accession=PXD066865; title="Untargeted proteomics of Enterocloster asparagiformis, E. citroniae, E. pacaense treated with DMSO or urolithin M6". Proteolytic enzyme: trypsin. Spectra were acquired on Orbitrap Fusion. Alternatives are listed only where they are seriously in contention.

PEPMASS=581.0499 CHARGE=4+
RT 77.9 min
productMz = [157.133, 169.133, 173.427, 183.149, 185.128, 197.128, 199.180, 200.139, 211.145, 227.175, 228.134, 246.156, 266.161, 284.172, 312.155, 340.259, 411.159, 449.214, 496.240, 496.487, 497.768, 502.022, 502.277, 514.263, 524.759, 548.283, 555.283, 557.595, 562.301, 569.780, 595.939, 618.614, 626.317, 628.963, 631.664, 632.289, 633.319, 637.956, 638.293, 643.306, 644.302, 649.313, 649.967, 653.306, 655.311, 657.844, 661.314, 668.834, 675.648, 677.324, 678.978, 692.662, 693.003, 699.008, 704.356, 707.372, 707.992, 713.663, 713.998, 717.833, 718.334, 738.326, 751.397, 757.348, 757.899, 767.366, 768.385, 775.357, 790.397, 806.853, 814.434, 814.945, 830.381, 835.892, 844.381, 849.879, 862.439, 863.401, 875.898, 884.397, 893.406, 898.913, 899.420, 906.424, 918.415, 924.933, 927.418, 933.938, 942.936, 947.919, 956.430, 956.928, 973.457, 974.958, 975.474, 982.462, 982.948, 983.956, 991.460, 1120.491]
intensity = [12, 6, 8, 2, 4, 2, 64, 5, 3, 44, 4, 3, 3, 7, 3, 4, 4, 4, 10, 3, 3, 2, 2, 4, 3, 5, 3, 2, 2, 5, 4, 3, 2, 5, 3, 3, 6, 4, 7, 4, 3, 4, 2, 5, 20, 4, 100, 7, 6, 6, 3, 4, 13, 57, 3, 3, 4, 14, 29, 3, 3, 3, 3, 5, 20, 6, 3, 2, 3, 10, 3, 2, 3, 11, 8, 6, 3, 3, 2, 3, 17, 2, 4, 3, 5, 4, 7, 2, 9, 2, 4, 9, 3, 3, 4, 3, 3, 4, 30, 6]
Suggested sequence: LLLPVDHVEGKEFSNETEHK - 99%
Elemental formula: C103H161N27O34 | Theoretical neutral mass: 2320.1699 Da | Error: +0.2 ppm | Matched intensity: 55% | Bonds covered: 14 of 19 | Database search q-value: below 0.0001 | Source protein: Phosphoglycerate kinase (pgk, A0AA41K8E6) | Measured neutral mass: 2320.170 Da | Residues whose order the peaks leave open: G10-K11, E12-F13, T17-E18, H19-K20
Ion assignments:
169.133,int. PV-CO
183.149,int. LP-CO
197.128,int. PV
199.180,a2
211.145,int. LP
227.175,b2
266.161,y2-H2O
284.172,y2
312.155,int. PVD
340.259,b3
449.214,int. PVDH
496.240,y17^4
496.487,y17^4 13C
514.263,y4
548.283,int. PVDHV
557.595,y14^3
595.939,y15^3
628.963,y16^3
643.306,y5
644.302,y11-H2O^2
653.306,y11^2
661.314,y17^3
677.324,int. PVDHVE
699.008,y18^3
717.833,y12^2
718.334,y12^2 13C
757.348,y6
767.366,y13^2
835.892,y14^2
844.381,y7
884.397,y15-H2O^2
893.406,y15^2
933.938,y16-H2O^2
942.936,y16^2
982.462,y17-H2O^2
982.948,y17-NH3^2
1120.491,y9